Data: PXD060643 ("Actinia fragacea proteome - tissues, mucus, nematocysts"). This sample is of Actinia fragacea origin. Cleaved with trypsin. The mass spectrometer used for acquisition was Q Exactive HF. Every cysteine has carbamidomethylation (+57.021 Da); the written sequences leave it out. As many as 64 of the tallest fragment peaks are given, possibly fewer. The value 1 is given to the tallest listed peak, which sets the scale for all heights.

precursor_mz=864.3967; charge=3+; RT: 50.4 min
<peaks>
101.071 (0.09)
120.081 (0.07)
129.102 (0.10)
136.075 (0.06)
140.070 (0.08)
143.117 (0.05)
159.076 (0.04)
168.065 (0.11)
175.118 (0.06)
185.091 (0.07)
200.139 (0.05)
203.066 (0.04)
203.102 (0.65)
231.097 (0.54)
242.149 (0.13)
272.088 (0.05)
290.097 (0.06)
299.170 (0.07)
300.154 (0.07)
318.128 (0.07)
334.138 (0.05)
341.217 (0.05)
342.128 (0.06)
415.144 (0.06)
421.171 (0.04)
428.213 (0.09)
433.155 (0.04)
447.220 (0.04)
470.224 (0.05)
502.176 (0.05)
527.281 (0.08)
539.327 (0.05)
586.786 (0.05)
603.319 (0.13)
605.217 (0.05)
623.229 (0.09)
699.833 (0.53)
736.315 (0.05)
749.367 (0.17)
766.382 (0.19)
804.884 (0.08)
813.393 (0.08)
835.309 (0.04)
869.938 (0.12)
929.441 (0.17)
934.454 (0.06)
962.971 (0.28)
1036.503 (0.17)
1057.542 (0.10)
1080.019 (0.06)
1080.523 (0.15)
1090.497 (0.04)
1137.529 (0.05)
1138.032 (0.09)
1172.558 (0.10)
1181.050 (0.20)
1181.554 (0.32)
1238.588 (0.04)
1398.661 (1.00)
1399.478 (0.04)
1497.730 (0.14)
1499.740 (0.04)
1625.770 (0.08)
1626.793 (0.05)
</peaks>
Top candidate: TESDSFGEIQVPEDKYYGAQTAR, probability 90%
Mods: none
Error: -5.4 ppm
Intensity explained: 83%
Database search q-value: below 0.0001
Source protein: fumarate hydratase (LOC116294387, A0A6P8HN98)
Protein positions: 40-62
Residues the ladder does not order: T1-E2, P12-E13, G18-A22
Fragment assignments:
101.07  Q immonium
120.08  F immonium
136.08  Y immonium
175.12  y1
203.07  int. SD
203.10  a2
231.10  b2
242.15  int. IQ
272.09  int. SDS-H2O
290.10  int. SDS
300.15  int. GEI
318.13  b3
334.14  int. FGE
341.22  int. IQV
342.13  int. PED
415.14  b4-H2O
421.17  int. SFGE
428.21  int. GEIQ
433.16  b4
447.22  int. FGEI
470.22  int. PEDK
502.18  b5-H2O
586.79  y10²⁺
603.32  y6
699.83  y12²⁺
749.37  y13²⁺
766.38  y7
804.88  y14-NH3²⁺
813.39  y14²⁺
835.31  b8-H2O
869.94  y15²⁺
929.44  y8
934.45  y16²⁺
962.97  y17²⁺
1036.50  y18²⁺
1057.54  y9
1080.02  y19²⁺
1137.53  y20²⁺
1138.03  y20²⁺+i
1172.56  y10
1181.05  y21²⁺
1181.55  y21²⁺+i
1398.66  y12
1497.73  y13